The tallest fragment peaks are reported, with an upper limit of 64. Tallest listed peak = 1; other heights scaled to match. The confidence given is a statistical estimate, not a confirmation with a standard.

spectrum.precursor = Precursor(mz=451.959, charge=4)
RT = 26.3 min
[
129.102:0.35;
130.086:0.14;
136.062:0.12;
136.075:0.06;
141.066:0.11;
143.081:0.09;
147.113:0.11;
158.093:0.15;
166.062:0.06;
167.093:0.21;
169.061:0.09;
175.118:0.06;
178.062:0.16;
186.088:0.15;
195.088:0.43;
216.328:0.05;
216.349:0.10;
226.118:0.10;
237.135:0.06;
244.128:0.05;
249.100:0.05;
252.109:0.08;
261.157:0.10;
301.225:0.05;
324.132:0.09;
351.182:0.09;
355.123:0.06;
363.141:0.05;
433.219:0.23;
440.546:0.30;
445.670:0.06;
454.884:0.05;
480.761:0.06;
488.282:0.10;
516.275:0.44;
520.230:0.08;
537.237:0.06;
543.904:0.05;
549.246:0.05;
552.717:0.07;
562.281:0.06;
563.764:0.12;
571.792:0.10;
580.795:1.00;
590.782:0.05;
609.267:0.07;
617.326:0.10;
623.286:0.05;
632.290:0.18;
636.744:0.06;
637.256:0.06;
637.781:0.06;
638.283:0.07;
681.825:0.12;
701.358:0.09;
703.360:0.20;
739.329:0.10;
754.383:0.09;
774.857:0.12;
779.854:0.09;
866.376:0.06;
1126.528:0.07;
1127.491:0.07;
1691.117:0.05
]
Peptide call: AANADVHNEEHENLNK (confident, 99%)
PTMs: none
Formula: C73H113N25O29
Calculated monoisotopic mass: 1803.8136 Da
Matched intensity: 28%
Cleavages seen: 11 of 15
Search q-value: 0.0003
Protein match: Uncharacterized protein (PBR_0747, D8DT66)
Observed mass: 1803.807 Da
Explained peaks: 147.113 y1; 261.157 y2; 488.282 y4; 617.326 y5; 754.383 y6; 1126.528 y9; 563.764 y9(2+); 632.290 y10(2+); 681.825 y11(2+); 454.884 y11(3+); 739.329 y12(2+); 774.857 y13(2+); 143.081 b2; 129.102 y1-H2O; 130.086 y1-NH3; 244.128 y2-NH3; 433.219 y7-H2O(2+); 623.286 y10-H2O(2+)

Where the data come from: Material from Segatella baroniae B14 was analysed. Sample details: strain: B14; material: cells; medium: M2-B. Enzymatic digestion was performed using trypsin. Instrument and fragmentation method: Q Exactive HF, HCD.